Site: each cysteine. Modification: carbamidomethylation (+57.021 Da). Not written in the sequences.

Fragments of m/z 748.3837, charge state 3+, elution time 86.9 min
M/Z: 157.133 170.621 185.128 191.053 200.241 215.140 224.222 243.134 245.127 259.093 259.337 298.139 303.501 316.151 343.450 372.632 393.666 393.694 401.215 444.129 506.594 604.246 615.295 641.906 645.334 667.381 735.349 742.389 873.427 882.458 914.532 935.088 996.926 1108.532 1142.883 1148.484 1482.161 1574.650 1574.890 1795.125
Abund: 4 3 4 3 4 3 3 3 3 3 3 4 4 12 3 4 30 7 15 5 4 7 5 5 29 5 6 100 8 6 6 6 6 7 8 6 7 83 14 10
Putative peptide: IATDDVLATVLEEMPPFPER (90%)
Molecular formula: C100H159N23O33S
Precursor mass error: +4.5 ppm
Explained intensity: 38%
Cleavages seen: 6 of 19
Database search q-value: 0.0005
Species: Schistosoma mansoni
Stretches of unproven order: I1-A2, T3-V6, L7-E13, P16-F17, P18-R20
Ion assignments: {"157.133": "a2+", "185.128": "b2+", "401.215": "y3+", "615.295": "b6+", "645.334": "y5+", "742.389": "y6+", "873.427": "y7+", "882.458": "b9-H2O+"}

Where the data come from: In terms of species, the sample is from Schistosoma mansoni. Sample conditions: material: esophageal fragment; time: adult, 45 days after mouse infection. Protein digestion was performed with trypsin.